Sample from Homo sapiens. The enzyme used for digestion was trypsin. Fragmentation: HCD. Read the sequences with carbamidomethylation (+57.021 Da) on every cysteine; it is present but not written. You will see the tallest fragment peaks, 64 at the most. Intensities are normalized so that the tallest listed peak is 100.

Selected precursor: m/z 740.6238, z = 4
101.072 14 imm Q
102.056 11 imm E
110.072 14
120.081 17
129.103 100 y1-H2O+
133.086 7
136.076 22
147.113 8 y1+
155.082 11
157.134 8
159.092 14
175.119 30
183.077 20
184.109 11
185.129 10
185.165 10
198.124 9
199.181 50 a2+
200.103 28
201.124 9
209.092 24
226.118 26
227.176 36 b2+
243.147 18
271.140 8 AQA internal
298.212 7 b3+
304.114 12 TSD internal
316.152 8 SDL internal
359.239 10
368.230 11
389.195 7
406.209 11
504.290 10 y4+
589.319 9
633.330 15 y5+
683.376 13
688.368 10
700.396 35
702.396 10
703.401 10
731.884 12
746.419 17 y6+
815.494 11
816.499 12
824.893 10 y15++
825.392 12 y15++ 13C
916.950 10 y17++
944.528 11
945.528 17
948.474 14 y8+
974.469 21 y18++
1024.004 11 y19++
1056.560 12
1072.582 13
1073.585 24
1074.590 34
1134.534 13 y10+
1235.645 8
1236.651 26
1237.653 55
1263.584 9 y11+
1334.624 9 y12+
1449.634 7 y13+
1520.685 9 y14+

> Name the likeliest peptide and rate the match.
ILAQATSDLVN[Deamidated]AIKADAEGESDLENSRK
Confidence: very high